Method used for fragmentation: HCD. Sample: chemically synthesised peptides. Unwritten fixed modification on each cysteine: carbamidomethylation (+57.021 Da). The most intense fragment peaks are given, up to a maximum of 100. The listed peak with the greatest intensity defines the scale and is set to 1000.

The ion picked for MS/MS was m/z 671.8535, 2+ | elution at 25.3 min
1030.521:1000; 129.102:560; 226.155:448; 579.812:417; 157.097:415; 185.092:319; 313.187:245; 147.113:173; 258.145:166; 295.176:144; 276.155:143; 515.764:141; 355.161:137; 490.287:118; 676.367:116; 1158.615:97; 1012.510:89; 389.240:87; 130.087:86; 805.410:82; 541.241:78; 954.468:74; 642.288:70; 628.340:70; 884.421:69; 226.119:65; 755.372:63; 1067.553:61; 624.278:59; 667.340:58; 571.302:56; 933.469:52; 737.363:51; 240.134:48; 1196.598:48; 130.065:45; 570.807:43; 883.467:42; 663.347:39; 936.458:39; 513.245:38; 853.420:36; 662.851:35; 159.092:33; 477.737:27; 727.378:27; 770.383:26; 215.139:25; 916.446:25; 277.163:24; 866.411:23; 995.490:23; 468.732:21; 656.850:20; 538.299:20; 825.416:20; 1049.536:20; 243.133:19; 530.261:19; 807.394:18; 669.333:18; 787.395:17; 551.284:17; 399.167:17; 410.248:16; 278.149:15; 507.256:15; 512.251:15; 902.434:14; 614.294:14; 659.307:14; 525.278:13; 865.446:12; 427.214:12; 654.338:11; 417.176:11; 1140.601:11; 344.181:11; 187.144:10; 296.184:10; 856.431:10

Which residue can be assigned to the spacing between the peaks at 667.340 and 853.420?
The gap is 186.080, which matches tryptophan (W), residue mass 186.079.

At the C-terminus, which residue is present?
Lysine, written K.

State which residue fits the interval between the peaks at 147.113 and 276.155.
The step is 129.042; glutamate (E) has residue mass 129.043 and matches it.

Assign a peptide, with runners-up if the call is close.
SPKPQEWTLEK (prob. 99%)

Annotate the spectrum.
129.102 (y1-18); 130.087 (y1-17); 147.113 (y1); 157.097 (a2); 159.092 (immonium W); 185.092 (b2); 187.144 (TL-28 internal); 215.139 (TL internal); 226.119 (PQ internal); 226.155 (PK internal); 243.133 (LE internal); 258.145 (y2-18); 276.155 (y2); 295.176 (b3-18); 313.187 (b3); 344.181 (TLE internal); 355.161 (PQE internal); 389.240 (y3); 399.167 (EWT-18 internal); 417.176 (EWT internal); 427.214 (b7^2); 468.732 (b8-18^2); 477.737 (b8^2); 490.287 (y4); 507.256 (y8-17^2); 515.764 (y8^2); 525.278 (b9-18^2); 530.261 (EWTL internal); 538.299 (b5); 541.241 (PQEW internal); 570.807 (y9-18^2); 571.302 (y9-17^2); 579.812 (y9^2); 628.340 (y10^2); 642.288 (PQEWT internal); 662.851 (parent-18^2); 663.347 (parent-17^2); 667.340 (b6); 676.367 (y5); 755.372 (PQEWTL internal); 787.395 (y6-18); 805.410 (y6); 853.420 (b7); 916.446 (y7-17); 933.469 (y7); 936.458 (b8-18); 954.468 (b8); 1012.510 (y8-18); 1030.521 (y8); 1049.536 (b9-18); 1067.553 (b9); 1140.601 (y9-18); 1158.615 (y9); 1196.598 (b10)

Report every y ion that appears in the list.
y1, y2, y3, y4, y5, y6, y7, y8, y9 and y10.